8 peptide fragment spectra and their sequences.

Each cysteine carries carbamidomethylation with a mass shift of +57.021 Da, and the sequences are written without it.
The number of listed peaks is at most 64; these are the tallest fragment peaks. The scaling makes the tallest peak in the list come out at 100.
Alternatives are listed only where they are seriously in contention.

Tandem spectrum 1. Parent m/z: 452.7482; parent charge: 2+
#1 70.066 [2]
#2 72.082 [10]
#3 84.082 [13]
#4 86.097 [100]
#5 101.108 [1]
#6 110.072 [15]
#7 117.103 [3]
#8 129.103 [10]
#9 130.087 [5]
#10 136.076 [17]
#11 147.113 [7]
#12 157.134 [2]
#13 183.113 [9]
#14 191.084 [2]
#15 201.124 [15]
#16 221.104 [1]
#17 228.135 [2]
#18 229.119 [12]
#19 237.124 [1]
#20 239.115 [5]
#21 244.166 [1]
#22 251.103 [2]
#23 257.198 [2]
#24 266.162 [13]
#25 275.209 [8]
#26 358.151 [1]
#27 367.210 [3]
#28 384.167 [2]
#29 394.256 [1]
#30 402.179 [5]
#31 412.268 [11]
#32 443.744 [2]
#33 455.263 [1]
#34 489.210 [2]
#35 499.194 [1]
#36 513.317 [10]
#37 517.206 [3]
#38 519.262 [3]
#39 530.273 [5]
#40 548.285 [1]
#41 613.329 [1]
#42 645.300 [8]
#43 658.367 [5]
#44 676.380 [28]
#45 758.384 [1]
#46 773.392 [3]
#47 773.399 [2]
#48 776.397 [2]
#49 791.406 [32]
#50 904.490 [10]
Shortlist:
1. LDYTHKK	99%
Ion assignments: 84.082 K-NH3 immonium | 86.097 L/I immonium | 101.108 K immonium | 110.072 H immonium | 129.103 y1-H2O | 130.087 y1-NH3 | 136.076 Y immonium | 147.113 y1 | 201.124 a2 | 221.104 internal TH-H2O | 229.119 b2 | 239.115 internal TH | 257.198 y2-H2O | 266.162 internal HK | 275.209 y2 | 367.210 internal THK | 384.167 internal YTH-H2O | 394.256 y3-H2O | 402.179 internal YTH | 412.268 y3 | 443.744 parent-H2O^2+ | 513.317 y4 | 517.206 internal DYTH | 530.273 internal YTHK | 658.367 y5-H2O | 676.380 y5 | 758.384 b6 | 773.392 y6-H2O | 791.406 y6 | 904.490 parent

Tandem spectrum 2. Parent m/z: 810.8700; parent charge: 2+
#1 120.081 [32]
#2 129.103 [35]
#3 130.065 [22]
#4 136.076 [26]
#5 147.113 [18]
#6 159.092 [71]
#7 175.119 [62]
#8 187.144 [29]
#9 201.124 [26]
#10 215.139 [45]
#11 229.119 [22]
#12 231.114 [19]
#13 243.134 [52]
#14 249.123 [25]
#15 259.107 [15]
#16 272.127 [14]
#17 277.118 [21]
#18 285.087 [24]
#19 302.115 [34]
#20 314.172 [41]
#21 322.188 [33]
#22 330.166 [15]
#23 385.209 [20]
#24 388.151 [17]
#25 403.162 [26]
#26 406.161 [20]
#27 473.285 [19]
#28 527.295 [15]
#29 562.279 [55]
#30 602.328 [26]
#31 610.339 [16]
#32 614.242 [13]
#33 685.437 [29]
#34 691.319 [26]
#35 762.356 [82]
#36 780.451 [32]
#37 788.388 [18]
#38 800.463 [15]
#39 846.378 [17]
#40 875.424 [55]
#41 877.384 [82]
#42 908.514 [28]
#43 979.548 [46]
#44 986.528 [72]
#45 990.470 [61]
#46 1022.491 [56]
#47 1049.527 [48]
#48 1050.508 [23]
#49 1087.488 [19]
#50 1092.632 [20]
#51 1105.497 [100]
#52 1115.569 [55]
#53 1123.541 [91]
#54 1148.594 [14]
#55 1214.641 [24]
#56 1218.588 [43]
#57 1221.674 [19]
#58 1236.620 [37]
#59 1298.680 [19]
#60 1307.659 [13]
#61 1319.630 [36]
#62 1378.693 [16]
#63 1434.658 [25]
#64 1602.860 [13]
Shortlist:
1. WDTLDLDAEGGCIR	99%
Ion assignments: 159.092 W immonium | 175.119 y1 | 302.115 b2 | 330.166 internal DTL | 403.162 b3 | 562.279 y5 | 691.319 y6 | 762.356 y7 | 877.384 y8 | 990.470 y9 | 1087.488 y10-H2O | 1105.497 y10 | 1218.588 y11 | 1319.630 y12 | 1434.658 y13

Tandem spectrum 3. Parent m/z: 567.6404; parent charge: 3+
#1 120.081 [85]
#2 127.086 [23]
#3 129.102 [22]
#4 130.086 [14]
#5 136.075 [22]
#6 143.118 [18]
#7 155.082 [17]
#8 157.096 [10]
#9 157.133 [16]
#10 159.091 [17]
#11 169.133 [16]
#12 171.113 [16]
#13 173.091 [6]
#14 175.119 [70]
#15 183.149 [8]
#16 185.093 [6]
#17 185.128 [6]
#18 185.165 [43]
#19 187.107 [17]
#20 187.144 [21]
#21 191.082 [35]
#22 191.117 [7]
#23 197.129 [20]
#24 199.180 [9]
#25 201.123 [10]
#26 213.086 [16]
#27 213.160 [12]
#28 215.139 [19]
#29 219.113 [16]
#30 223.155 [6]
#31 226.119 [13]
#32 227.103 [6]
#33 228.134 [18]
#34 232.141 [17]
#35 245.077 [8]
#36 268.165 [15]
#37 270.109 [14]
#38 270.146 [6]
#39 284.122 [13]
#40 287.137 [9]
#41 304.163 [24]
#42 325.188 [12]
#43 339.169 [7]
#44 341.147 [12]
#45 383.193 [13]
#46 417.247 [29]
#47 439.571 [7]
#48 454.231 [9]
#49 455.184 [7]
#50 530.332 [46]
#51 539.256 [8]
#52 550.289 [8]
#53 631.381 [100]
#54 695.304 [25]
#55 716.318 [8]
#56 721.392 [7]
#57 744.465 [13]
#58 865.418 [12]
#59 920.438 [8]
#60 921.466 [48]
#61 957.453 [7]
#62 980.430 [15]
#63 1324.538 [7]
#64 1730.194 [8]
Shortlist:
1. LGPTTTAEDALTLIER	99%
Ion assignments: 143.118 a2 | 171.113 b2 | 175.119 y1 | 268.165 b3 | 287.137 y2-NH3 | 304.163 y2 | 417.247 y3 | 530.332 y4 | 631.381 y5 | 744.465 y6 | 957.453 b10

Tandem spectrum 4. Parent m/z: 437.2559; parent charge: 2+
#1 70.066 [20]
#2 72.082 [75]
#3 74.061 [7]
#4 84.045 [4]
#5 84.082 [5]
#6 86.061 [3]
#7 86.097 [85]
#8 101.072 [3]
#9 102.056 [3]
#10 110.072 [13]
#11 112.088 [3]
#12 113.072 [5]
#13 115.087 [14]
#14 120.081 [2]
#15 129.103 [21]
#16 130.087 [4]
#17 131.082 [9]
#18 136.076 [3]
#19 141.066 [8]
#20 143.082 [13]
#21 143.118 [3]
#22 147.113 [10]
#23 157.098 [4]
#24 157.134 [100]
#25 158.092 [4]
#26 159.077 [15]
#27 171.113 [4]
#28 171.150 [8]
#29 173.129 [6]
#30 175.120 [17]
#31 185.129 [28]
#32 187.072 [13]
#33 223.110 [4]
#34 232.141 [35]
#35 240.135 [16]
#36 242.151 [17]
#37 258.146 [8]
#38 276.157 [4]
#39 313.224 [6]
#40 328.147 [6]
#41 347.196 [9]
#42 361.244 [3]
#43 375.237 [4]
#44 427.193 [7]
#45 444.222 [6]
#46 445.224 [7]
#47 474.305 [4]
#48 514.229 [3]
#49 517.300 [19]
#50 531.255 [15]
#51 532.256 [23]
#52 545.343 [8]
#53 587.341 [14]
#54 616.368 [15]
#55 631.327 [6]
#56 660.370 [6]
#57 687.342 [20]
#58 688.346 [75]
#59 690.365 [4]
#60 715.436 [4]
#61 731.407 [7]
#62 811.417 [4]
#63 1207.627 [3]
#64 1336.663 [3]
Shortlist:
1. GTVVGIAEK	99%
Ion assignments: 72.082 V immonium | 74.061 T immonium | 84.045 E-H2O immonium | 84.082 K-NH3 immonium | 86.097 L/I immonium | 102.056 E immonium | 129.103 y1-H2O | 130.087 y1-NH3 | 131.082 a2 | 141.066 b2-H2O | 147.113 y1 | 159.077 b2 | 240.135 b3-H2O | 242.151 internal GIA | 258.146 b3 | 276.157 y2 | 347.196 y3 | 517.300 y5 | 616.368 y6 | 715.436 y7

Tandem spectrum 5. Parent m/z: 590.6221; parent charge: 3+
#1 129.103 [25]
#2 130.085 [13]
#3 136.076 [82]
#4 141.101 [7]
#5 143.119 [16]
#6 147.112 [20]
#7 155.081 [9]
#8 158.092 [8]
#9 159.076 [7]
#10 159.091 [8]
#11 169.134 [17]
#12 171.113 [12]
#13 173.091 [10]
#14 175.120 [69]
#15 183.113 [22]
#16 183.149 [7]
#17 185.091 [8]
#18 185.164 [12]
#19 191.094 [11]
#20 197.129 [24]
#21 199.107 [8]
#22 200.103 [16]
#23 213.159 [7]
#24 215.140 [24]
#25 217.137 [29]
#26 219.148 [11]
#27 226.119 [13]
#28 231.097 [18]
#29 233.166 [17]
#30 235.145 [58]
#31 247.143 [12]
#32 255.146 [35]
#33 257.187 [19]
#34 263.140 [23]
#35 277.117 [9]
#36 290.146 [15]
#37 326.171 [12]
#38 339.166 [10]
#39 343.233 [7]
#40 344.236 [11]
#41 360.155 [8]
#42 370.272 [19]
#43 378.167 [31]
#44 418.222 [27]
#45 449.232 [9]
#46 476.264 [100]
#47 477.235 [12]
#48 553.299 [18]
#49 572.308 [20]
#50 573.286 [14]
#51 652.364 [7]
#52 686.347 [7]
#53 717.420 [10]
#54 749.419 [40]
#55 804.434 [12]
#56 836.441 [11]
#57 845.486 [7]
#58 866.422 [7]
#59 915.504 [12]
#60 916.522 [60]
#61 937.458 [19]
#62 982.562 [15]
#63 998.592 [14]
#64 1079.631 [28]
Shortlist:
1. IFGAQAEGCSPVSTAFK	90%
Ion assignments: 129.103 y1-H2O | 130.085 y1-NH3 | 147.112 y1 | 183.113 y3^2+ | 233.166 a2 | 449.232 y4-NH3 | 553.299 y5 | 652.364 y6 | 749.419 y7 | 836.441 y8

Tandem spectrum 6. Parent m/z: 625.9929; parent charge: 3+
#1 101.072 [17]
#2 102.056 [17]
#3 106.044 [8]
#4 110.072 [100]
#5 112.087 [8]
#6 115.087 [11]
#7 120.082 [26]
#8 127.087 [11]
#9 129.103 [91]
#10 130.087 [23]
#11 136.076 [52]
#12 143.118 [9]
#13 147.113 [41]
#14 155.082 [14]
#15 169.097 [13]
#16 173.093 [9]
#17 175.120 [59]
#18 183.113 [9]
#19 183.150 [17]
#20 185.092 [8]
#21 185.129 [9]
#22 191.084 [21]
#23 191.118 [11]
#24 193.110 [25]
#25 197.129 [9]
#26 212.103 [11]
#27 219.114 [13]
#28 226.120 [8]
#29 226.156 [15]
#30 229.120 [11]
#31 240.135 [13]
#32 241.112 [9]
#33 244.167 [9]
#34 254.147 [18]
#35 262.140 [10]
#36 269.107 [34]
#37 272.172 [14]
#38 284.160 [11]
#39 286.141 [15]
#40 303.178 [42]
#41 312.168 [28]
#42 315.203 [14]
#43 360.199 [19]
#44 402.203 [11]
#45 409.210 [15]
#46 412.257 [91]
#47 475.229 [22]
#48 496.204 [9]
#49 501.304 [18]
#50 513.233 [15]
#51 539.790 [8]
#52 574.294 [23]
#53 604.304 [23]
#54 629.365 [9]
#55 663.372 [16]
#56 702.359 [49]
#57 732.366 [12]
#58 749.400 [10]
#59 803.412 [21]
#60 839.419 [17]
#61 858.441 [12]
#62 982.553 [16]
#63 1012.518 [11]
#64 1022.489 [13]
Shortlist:
1. KATITTTM(ox)GPGVQVDANR	90%
Ion assignments: 101.072 Q immonium | 112.087 R-NH3 immonium | 175.120 y1 | 183.113 b2-NH3 | 284.160 b3-NH3 | 360.199 y3 | 475.229 y4 | 574.294 y5 | 702.359 y6 | 858.441 y8 | 1012.518 y10

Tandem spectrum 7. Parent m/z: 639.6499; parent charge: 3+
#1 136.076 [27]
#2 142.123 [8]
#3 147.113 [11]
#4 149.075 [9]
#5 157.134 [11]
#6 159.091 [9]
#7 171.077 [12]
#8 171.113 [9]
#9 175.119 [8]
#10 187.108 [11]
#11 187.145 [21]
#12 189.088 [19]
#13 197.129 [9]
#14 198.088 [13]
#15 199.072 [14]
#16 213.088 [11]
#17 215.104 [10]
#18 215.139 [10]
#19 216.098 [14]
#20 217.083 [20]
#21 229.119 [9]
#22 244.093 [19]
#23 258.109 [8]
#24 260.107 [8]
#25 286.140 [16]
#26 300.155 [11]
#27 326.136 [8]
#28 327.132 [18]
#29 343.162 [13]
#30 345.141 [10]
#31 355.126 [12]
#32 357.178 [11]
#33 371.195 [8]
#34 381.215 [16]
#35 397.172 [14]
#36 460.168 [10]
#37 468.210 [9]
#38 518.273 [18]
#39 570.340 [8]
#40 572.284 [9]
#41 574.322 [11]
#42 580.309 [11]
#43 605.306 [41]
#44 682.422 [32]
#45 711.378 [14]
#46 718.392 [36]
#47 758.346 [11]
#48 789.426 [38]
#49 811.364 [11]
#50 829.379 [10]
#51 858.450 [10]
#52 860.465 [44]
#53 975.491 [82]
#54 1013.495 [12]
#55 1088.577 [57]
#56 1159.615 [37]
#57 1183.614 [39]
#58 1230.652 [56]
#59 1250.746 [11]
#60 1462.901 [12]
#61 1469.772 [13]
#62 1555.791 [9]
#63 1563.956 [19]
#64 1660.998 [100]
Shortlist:
1. GASEQDVAALDAALSHYAK	99%
Ion assignments: 136.076 Y immonium | 147.113 y1 | 171.113 internal VA | 187.108 internal DV-CO | 189.088 internal SE-CO | 198.088 b3-H2O | 199.072 internal SE-H2O | 215.104 internal DV | 216.098 b3 | 217.083 internal SE | 229.119 internal LD | 244.093 internal QD | 258.109 internal EQ | 286.140 internal DVA | 300.155 internal ALD | 327.132 b4-H2O | 343.162 internal QDV | 345.141 b4 | 357.178 internal DVAA | 371.195 internal AALD | 381.215 y3 | 460.168 internal SEQD | 518.273 y4 | 580.309 y11^2+ | 605.306 y5 | 718.392 y6 | 789.426 y7 | 811.364 b9-H2O | 829.379 b9 | 860.465 y8 | 975.491 y9 | 1088.577 y10 | 1159.615 y11 | 1230.652 y12 | 1555.791 y15-NH3

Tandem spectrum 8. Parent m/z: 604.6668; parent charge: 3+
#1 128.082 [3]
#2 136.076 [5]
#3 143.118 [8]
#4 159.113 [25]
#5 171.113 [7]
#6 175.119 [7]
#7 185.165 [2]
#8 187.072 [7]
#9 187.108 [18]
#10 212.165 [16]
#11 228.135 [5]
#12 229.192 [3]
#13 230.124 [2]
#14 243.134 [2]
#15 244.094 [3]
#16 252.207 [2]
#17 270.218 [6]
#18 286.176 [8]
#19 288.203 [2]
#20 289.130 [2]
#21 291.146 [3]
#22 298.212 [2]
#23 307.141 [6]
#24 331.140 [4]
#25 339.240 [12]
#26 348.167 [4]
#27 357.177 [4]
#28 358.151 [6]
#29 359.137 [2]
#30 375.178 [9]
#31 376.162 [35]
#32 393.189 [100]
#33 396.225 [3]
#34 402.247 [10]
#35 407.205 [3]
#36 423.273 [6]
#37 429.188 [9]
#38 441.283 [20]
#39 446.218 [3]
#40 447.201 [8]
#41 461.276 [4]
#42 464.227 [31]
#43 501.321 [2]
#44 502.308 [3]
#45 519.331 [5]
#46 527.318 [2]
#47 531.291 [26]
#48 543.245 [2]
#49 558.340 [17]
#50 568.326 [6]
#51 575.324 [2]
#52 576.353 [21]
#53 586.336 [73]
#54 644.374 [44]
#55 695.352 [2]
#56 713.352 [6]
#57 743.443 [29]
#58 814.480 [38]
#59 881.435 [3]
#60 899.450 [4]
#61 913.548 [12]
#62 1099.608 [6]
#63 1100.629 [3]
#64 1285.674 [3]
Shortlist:
1. SVVAGLGEGEVAVLENLR	99%
Ion assignments: 159.113 a2 | 175.119 y1 | 187.108 b2 | 228.135 internal VAG | 244.094 internal GEG | 286.176 b3 | 288.203 y2 | 357.177 internal LEN | 396.225 b5-H2O | 402.247 y3 | 527.318 b6 | 531.291 y4 | 644.374 y5 | 743.443 y6 | 814.480 y7 | 881.435 b10-H2O | 899.450 b10 | 913.548 y8 | 1099.608 y10 | 1285.674 y12

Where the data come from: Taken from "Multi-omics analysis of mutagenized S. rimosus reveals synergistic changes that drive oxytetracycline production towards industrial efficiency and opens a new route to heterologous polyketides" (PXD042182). The sample originates from Streptomyces rimosus subsp. rimosus. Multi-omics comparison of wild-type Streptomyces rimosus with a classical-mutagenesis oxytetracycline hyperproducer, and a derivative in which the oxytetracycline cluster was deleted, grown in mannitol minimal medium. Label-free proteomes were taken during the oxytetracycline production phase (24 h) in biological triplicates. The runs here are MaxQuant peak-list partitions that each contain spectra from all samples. The peptides result from digestion with trypsin. What were the spectra measured on? Q Exactive HF. Fragment peaks have been charge-reduced to 1+ wherever their charge could be determined.